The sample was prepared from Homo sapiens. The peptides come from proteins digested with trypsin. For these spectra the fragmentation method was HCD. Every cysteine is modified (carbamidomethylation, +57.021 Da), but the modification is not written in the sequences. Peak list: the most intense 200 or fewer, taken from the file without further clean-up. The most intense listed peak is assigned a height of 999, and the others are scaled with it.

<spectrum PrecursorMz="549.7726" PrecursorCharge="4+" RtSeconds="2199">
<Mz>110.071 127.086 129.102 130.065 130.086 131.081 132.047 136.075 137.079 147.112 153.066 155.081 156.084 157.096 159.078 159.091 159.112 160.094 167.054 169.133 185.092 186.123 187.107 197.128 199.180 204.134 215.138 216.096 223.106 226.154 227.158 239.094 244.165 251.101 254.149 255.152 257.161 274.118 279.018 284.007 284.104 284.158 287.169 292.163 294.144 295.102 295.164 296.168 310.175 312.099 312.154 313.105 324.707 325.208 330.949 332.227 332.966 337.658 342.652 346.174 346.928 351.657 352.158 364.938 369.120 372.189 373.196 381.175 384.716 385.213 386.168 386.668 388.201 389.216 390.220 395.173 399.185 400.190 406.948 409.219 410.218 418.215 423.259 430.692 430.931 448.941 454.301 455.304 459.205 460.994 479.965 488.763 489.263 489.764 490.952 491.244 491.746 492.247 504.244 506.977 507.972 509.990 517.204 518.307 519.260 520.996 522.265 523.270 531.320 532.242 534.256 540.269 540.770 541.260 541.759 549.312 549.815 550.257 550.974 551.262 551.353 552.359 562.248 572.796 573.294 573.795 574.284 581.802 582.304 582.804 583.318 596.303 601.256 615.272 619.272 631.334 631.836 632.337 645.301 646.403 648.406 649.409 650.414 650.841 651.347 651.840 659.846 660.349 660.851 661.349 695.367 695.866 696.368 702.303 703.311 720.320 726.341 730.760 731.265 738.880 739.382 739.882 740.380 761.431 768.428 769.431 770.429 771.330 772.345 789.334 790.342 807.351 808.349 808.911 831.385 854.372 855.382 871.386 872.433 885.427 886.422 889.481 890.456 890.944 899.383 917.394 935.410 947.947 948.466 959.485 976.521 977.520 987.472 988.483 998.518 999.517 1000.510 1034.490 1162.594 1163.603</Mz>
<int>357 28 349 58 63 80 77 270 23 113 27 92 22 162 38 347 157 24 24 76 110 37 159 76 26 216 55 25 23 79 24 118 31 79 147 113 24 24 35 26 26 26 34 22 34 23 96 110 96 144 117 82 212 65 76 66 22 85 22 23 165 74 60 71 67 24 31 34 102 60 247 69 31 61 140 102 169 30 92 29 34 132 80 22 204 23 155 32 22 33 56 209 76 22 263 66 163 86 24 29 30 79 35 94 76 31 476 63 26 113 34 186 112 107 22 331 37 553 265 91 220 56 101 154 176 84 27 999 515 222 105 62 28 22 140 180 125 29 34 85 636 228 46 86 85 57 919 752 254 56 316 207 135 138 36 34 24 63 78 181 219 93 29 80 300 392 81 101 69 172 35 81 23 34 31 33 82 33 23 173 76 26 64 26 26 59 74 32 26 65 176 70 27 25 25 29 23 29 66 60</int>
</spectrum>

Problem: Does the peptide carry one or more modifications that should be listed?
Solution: No modification to report.

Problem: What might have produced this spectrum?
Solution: SPVDYGTSAGVWSQDKWKGK
Certainty: very strong, 99%
Close rivals: none found

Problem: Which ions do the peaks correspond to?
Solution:
581.802	y9^2
659.846	y11^2
660.349	y11^2 isotope
582.304	y9^2 isotope
129.102	y1-18
159.091	imm W
695.367	y12^2
136.075	imm Y
660.851	y11^2 2nd isotope
582.804	y9^2 2nd isotope
739.382	y13^2 isotope
204.134	y2
488.763	y8^2
695.866	y12^2 isotope
738.880	y13^2
631.334	y10^2
573.294	y9-17^2
976.521	y8
789.334	b8-18
399.185	b4
157.096	a2
187.107	y2-17
572.796	y9-18^2
619.272	b6
702.303	b7-18
696.368	y12^2 2nd isotope
631.836	y10^2 isotope
312.154	internal-PVD
532.242	internal-PVDYG
147.112	y1
185.092	b2
562.248	b5
518.307	y4
739.882	y13^2 2nd isotope
650.841	y11-18^2
646.403	y5
651.347	y11-18^2 isotope
573.795	y9-17^2 isotope
807.351	b8
761.431	y6
131.081	internal-GT-28
197.128	internal-PV
489.263	y8^2 isotope
169.133	internal-PV-28
935.410	b10
977.520	y8 isotope
332.227	y3
1162.594	y9
959.485	y8-17
130.086	y1-17
1163.603	y9 isotope
917.394	b10-18
661.349	y11^2 3rd isotope
159.078	internal-GT
186.123	y2-18
703.311	b7-18 isotope
517.204	internal-WSQD
790.342	b8-18 isotope
808.911	y15-18^2
534.256	a5
381.175	b4-18
720.320	b7
947.947	y17-18^2
831.385	b16-17^2
388.201	y9^3
400.190	b4 isotope
740.380	y13^2 3rd isotope
632.337	y10^2 2nd isotope
601.256	b6-18
890.944	y16-17^2
889.481	y7
284.158	b3
216.096	internal-SQ
160.094	imm W isotope
372.189	internal-QDK
274.118	internal-WS
137.079	imm Y isotope
808.349	b8 isotope
489.764	y8^2 2nd isotope

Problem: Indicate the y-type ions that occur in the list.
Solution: y1, y2, y3, y4, y5, y6, y7, y8, y9, y10, y11, y12 and y13.

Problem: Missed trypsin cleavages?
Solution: Total missed: 2 (after K16 and K18).

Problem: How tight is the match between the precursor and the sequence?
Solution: The calculated m/z equals 549.7735; accordingly, the error equals -1.6 ppm.